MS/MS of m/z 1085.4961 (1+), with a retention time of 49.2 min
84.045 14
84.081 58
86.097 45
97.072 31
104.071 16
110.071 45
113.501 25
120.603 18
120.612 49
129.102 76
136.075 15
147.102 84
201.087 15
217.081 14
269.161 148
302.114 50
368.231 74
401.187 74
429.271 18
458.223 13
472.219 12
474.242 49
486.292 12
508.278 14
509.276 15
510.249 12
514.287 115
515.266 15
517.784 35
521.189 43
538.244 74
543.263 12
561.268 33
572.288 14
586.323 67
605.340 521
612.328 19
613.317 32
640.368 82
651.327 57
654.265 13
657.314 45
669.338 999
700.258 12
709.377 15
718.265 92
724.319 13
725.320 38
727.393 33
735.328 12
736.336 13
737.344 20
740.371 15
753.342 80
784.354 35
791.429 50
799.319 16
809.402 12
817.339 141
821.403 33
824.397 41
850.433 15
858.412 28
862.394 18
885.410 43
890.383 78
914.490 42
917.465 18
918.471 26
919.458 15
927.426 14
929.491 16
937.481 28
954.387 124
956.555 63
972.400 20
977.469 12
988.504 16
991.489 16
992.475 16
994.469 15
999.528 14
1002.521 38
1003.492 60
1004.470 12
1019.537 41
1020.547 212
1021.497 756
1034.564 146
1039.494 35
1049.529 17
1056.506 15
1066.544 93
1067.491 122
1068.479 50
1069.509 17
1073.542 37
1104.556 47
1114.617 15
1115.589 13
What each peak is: y2 (269.161) | y3 (368.231) | y4 (515.266) | y5 (572.288) | y6 (669.338) | y7 (784.354) | y8 (885.410) | b2 (201.087) | b7 (718.265) | b8 (817.339) | b9 (954.387) | y6-CH4SO (605.340) | b7-H2O (700.258) | b8-CH4SO (753.342) | b8-H2O (799.319) | p-CH4SO (1021.497) | p-H2O (1067.491) | p-NH3 (1068.479) | PGM[Oxidation] internal (302.114) | PGM[Oxidation]V internal (401.187) | PGM[Oxidation]VH internal (538.244) | immonium E-H2O (84.045) | immonium L/I (86.097) | immonium H (110.071)
Candidates, best first:
  AETDPGM[Oxidation]VHL (confidence 99%)
Modified residues: oxidation on M7; Molecular formula: C45H72N12O17S; Monoisotopic mass: 1084.4859 Da; Precursor error: +2.7 ppm; Intensity explained: 57%; Cleavages seen: 8 of 9; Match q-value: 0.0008; Protein: CCR4-NOT transcription complex subunit 2 (CNOT2, Q9NZN8); Protein positions: 367-376; Taxon: Homo sapiens; Measured neutral mass: 1084.489 Da

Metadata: Source organism: Homo sapiens. Recorded for this sample: strain: HMy2.C1R transfected with HLA-B*40:02; material: B lymphoblastoid cells; extract: HLA class I-bound peptides (W6/32 immunoaffinity, acid elution). No digest: the peptides were measured without adding a protease. Fragment spectra were generated by HCD and measured on Q Exactive.